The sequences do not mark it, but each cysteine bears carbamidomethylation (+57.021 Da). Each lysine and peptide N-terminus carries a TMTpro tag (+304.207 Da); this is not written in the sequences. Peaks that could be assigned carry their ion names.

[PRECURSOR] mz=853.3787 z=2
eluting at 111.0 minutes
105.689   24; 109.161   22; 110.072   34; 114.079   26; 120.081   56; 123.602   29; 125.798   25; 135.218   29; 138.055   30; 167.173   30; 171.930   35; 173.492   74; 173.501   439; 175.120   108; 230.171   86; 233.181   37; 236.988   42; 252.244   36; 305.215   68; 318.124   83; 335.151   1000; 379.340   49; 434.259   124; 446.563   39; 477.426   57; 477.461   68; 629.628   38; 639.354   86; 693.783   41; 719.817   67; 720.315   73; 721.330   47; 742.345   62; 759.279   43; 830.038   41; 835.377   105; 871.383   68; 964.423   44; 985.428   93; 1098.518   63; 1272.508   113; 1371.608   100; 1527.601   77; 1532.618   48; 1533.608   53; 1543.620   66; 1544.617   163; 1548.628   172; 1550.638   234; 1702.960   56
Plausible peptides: not identified
Measured neutral mass: 1704.743 Da

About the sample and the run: Derived from Mus musculus. The peptides come from proteins digested with trypsin. For these measurements the instrument was Orbitrap Fusion and fragmentation was done by HCD.